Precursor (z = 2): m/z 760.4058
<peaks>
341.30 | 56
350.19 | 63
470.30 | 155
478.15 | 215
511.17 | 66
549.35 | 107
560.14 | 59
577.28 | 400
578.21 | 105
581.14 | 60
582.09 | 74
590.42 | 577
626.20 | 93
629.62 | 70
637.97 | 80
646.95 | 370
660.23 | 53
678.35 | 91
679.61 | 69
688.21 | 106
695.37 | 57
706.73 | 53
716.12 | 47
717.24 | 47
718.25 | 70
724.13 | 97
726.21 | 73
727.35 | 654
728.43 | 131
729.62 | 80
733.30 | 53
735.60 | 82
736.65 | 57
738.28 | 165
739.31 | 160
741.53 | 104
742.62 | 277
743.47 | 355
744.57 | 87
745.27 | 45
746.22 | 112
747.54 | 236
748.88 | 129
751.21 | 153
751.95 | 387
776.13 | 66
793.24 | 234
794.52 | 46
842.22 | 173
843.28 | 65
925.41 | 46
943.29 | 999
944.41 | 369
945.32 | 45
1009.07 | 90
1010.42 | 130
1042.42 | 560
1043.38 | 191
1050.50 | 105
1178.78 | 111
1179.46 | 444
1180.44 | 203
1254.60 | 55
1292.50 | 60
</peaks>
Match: NLLHVTDTGVGMTR(+6) [0.99]
Cleavages seen: 8 of 13; Source protein: Endoplasmin (Hsp90b1, P08113); Protein positions: 143-156
Peak labels: 943.29 (y9), 727.35 (y7), 590.42 (y11(2+)), 1042.42 (y10), 1179.46 (y11), 577.28 (b5), 646.95 (y12(2+)), 944.41 (y9 M+1), 793.24 (b7), 478.15 (b4), 1180.44 (y11 M+1), 1043.38 (y10 M+1), 842.22 (y8), 470.30 (y4), 751.21 (precursor-H2O(2+)), 728.43 (y7 M+1), 549.35 (a5), 1050.50 (b10), 578.21 (b5 M+1), 626.20 (y6), 678.35 (b6), 843.28 (y8 M+1), 1292.50 (y12), 560.14 (b5-NH3), 341.30 (b3), 660.23 (b6-H2O), 925.41 (y9-H2O)

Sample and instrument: Origin (species): Mus musculus. Experimental condition: strain: TtT/GF; material: cultured cells; silac mix: vehicle (light) and SB431542 TGFβ receptor I inhibitor (heavy); fraction: fraction 13. The proteins underwent trypsin digestion. The mass spectrometer was LTQ Orbitrap. Low-resolution MS/MS; allow 0.5 m/z on fragment masses.